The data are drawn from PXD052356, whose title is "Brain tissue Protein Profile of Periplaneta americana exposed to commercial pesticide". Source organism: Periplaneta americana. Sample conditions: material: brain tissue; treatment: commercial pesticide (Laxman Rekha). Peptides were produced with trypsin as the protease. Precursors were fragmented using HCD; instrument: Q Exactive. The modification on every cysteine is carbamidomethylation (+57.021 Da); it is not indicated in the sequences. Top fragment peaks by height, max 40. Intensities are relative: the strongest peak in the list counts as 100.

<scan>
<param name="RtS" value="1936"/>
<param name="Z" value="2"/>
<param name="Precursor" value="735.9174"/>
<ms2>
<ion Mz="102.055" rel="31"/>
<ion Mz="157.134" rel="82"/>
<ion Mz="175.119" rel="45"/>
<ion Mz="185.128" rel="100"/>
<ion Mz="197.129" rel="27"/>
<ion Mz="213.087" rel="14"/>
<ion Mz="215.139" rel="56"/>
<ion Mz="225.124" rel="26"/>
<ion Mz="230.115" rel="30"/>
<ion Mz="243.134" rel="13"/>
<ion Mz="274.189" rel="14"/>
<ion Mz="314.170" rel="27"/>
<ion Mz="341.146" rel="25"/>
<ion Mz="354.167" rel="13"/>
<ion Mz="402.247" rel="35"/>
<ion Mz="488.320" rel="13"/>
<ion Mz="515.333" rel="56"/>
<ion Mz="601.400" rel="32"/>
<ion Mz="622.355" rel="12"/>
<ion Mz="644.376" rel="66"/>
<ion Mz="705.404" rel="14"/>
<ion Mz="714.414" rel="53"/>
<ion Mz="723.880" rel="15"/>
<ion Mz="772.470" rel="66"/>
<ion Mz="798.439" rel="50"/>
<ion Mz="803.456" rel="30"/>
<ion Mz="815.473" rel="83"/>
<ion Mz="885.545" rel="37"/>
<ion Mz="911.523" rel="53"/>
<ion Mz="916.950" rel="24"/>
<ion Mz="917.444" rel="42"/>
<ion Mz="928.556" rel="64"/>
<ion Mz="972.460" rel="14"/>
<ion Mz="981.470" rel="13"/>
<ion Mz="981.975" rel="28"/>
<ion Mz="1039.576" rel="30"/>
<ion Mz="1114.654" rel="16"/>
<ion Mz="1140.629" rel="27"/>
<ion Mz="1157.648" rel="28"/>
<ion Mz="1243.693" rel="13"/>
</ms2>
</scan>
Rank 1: ALETQIK[Carbamyl]ELQVR, 0.90
Error: +0.0 ppm
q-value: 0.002
Protein's organism: Periplaneta americana
Observed mass: 1469.820 Da
Explained peaks:
immonium E	102.055
a2	157.134
y1	175.119
b2	185.128
int. LE-CO	215.139
int. LE-H2O	225.124
int. TQ	230.115
int. LE	243.134
y2	274.189
b3	314.170
y3	402.247
y4	515.333
y5	644.376
y6-NH3	798.439
y6	815.473
y7-NH3	911.523
y7	928.556
y8-NH3	1039.576
y9-NH3	1140.629
y9	1157.648